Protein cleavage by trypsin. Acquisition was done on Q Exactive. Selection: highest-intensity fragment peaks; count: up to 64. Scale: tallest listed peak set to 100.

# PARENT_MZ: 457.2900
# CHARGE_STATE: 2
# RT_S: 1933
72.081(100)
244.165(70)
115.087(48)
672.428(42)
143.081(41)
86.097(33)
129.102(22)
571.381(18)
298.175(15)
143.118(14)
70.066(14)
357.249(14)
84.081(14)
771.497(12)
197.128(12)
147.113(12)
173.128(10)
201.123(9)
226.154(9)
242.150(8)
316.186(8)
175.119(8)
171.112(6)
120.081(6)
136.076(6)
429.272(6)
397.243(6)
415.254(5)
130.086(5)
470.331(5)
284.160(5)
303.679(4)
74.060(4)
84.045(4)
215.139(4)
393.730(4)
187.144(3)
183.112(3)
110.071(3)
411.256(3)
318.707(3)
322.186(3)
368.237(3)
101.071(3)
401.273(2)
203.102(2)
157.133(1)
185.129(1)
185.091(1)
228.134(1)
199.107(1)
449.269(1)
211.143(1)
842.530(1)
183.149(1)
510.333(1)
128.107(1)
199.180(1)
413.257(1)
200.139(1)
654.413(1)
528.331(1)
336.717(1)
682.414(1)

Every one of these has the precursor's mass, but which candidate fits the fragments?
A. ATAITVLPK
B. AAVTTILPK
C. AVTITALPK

B, peptide AAVTTILPK.

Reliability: 99%
Marked peaks:
72.081 → Imm-V
244.165 → y(2)
115.087 → a(2)
672.428 → y(6)
143.081 → b(2)
86.097 → Imm-L/I
129.102 → y(1)-H2O
571.381 → y(5)
298.175 → int(TTI-H2O)
143.118 → int(AV-CO)
70.066 → Imm-P
357.249 → y(3)
84.081 → Imm-K-NH3
771.497 → y(7)
197.128 → int(TI-H2O)
147.113 → y(1)
173.128 → int(VT-CO)
201.123 → int(VT)
226.154 → y(2)-H2O
242.150 → b(3)
316.186 → int(TTI)
171.112 → int(AV)
429.272 → int(TTIL)
415.254 → int(VTTI)
130.086 → y(1)-NH3
470.331 → y(4)
74.060 → Imm-T
215.139 → int(TI)
187.144 → int(TI-CO)
183.112 → int(VT-H2O)
203.102 → int(TT)
185.091 → int(TT-H2O)
211.143 → int(LP)
842.530 → y(8)
183.149 → int(LP-CO)
413.257 → y(8)-NH3²⁺
654.413 → y(6)-H2O
336.717 → y(6)²⁺